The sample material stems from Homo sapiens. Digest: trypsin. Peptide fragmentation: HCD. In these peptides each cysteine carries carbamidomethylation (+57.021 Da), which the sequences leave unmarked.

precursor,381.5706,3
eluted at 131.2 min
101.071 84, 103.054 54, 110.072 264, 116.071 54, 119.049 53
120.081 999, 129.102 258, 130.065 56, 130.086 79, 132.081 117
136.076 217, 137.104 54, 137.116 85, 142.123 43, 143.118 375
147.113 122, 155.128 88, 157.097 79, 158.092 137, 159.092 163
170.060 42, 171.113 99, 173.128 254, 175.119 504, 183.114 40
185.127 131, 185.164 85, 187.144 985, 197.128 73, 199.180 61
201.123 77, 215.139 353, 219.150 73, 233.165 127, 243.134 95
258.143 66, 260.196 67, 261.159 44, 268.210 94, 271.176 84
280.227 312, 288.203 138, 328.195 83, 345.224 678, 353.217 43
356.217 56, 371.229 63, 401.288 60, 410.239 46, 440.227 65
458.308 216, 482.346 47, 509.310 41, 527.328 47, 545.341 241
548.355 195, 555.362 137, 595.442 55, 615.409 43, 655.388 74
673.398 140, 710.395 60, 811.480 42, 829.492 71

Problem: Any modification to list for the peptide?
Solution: The answer is no.

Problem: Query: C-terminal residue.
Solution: Arginine (R)

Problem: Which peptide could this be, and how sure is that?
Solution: TLVGVGASLGLR - very strong

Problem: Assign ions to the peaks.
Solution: {"y1": 175.12, "y2": 288.20, "y3": 345.22, "y4": 458.31, "y5": 545.34, "y7": 673.40, "y9": 829.49, "b2": 215.14, "b4": 371.23, "y1-NH3": 158.09, "y2-NH3": 271.18, "y3-NH3": 328.20, "y7-H2O": 655.39, "y9-H2O": 811.48, "b2-H2O": 197.13, "b4-H2O": 353.22, "b6-H2O": 509.31, "a2": 187.14, "int(VG-CO)": 129.10, "int(LG-CO)": 143.12, "int(VG)": 157.10, "int(LG)": 171.11, "int(SL-CO)": 173.13, "int(SL-H2O)": 183.11, "int(SL)": 201.12, "int(SLG)": 258.14}

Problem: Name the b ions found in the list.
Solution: b2 and b4.

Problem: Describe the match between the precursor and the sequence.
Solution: Calculation gives m/z 381.5679, hence an error of +7.0 ppm.

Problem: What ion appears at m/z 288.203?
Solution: The m/z 288.203 peak is y2, meaning the last 2 residues (LR), charge 1+.